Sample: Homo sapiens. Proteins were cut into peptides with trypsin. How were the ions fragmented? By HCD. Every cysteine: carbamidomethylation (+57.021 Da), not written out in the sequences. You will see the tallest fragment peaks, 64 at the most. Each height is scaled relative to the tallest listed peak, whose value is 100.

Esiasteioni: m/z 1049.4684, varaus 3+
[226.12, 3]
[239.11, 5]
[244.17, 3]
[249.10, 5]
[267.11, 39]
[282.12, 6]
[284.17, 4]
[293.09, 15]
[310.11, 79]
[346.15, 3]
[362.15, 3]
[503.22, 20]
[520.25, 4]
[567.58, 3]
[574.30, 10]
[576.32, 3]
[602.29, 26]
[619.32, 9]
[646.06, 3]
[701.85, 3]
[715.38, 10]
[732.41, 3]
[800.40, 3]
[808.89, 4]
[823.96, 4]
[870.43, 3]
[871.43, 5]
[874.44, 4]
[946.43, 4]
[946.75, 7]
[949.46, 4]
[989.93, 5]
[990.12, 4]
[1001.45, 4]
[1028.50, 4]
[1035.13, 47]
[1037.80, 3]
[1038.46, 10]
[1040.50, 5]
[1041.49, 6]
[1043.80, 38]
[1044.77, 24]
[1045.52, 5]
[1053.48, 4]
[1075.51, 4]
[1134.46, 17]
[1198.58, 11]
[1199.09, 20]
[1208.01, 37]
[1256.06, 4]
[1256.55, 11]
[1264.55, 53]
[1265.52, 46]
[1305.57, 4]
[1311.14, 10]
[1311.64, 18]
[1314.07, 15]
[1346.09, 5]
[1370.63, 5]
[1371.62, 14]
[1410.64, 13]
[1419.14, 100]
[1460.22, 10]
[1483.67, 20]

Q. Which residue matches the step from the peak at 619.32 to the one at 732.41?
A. Taking the difference yields 113.09, in agreement with leucine or isoleucine (L/I), residue mass 113.08.

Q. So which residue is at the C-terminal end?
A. Lysine, symbol K.

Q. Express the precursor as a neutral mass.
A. In daltons, 3145.383, from (m/z − 1.00728) × 3.

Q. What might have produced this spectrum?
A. (+43.01)-HEPLVLFCESCDTLTCRDCQLNAHK
Certainty: 99%

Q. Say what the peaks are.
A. 284.17 y2 | 870.43 y7 | 808.89 y13 2+ | 946.43 y15 2+ | 989.93 y16 2+ | 1134.46 y18 2+ | 1208.01 y19 2+ | 1264.55 y20 2+ | 1314.07 y21 2+ | 1370.63 y22 2+ | 1419.14 y23 2+ | 1483.67 y24 2+ | 310.11 b2 | 520.25 b4 | 619.32 b5 | 732.41 b6 | 1305.57 y21-NH3 2+ | 1410.64 y23-NH3 2+ | 282.12 a2 | 1043.80 p-NH3 3+